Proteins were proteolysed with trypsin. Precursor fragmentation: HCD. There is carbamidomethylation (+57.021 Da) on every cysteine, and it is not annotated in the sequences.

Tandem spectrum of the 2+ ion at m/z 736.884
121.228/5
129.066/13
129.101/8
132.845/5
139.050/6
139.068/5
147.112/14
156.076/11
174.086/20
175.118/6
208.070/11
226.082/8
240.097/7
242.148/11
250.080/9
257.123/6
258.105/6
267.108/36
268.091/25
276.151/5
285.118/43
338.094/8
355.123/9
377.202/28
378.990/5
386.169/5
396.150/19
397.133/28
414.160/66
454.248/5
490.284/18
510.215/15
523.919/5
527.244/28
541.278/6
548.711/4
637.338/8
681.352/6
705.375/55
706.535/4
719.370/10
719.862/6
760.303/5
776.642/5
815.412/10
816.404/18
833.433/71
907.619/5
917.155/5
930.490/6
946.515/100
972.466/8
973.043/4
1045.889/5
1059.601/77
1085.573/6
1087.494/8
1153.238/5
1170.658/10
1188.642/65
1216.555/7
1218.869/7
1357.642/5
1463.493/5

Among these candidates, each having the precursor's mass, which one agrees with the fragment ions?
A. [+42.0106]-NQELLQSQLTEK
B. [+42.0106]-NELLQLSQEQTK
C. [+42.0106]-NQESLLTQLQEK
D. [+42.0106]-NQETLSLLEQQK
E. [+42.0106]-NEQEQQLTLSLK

Selected: A, [+42.0106]-NQELLQSQLTEK. Matched b and y ions: 12 for A, 2 for B, 6 for C, 5 for D and 3 for E.

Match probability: 99%
Interpreted peaks:
147.112	y1
276.151	y2
377.202	y3
490.284	y4
705.375	y6
833.433	y7
946.515	y8
1059.601	y9
1188.642	y10
285.118	b2
414.160	b3
527.244	b4
129.101	y1-18
816.404	y7-17
267.108	b2-18
268.091	b2-17
396.150	b3-18
397.133	b3-17
510.215	b4-17
129.066	a1
257.123	a2
386.169	a3
240.097	int. QE-18
242.148	int. LQ
258.105	int. QE